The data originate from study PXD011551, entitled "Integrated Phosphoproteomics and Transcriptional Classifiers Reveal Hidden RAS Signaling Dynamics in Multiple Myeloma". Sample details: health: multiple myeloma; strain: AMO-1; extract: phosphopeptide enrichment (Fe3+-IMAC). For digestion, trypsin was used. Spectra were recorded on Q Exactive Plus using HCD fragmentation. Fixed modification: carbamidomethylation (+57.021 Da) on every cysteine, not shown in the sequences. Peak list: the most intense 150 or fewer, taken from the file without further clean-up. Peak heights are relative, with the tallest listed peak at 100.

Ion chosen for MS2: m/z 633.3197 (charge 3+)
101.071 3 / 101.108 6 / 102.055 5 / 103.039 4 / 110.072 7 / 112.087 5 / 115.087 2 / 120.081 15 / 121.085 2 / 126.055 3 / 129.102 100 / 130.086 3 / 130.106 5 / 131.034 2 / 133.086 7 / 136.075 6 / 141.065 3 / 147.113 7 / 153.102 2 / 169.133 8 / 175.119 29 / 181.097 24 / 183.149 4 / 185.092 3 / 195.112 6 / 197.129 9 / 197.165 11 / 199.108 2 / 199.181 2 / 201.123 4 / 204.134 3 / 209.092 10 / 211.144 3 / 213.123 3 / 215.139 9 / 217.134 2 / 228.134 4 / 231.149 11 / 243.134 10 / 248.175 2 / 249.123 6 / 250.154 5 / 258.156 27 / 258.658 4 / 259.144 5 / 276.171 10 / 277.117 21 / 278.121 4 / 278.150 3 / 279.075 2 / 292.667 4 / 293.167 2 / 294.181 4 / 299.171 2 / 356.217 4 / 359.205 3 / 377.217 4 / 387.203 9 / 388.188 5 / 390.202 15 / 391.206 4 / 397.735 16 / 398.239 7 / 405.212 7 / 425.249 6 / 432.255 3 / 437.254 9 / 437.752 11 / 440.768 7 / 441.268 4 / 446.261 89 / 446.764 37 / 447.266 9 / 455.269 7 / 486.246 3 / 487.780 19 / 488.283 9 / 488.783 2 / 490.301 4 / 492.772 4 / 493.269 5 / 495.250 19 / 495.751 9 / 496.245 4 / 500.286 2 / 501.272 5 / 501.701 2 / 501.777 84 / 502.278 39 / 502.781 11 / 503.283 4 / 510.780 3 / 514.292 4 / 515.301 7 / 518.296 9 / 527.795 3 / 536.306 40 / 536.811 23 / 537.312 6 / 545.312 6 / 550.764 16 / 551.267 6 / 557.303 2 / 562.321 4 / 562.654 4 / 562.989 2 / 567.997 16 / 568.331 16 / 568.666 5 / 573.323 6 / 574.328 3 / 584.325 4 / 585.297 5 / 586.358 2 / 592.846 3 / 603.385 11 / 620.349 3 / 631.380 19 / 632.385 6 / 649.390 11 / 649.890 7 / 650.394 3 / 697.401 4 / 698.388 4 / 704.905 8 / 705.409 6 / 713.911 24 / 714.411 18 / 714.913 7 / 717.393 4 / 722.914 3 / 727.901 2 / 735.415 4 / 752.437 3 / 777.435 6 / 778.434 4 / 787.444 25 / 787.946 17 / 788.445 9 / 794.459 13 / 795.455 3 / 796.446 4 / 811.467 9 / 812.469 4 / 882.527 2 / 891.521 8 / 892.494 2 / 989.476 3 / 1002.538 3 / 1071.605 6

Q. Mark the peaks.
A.
446.261  y8-H3PO4^2
446.764  y8-H3PO4^2+i
175.119  y1
258.156  y4^2
631.380  b5
495.250  y8^2
397.735  y7-H3PO4^2
390.202  internal FEL
120.081  Imm-F
794.459  y7-H3PO4
603.385  a5
276.171  b2
387.203  b3-H2O
518.296  b4
447.266  y8-H3PO4^2+2i
495.751  y8^2+i
811.467  b7-H3PO4
891.521  y8-H3PO4
398.239  y7-H3PO4^2+i
405.212  b3
515.301  y4
632.385  b5+i
101.108  a1
259.144  b2-NH3
501.272  b4-NH3
102.055  Imm-E
388.188  b3-NH3
112.087  Imm-R-NH3
585.297  y10-H3PO4^2
356.217  internal ELL
584.325  y5-H3PO4
391.206  internal FEL+i
503.283  internal FELL
292.667  y5-H3PO4^2
812.469  b7-H3PO4+i
377.217  a3
258.658  y4^2+i
490.301  a4
486.246  y8-H2O^2
795.455  y7-H3PO4+i
248.175  a2
121.085  Imm-F+i
500.286  b4-H2O
293.167  y5-H3PO4^2+i

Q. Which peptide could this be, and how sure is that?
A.
1) KFELLPT[+79.9663]PPLS[+79.9663]PSRR [0.98]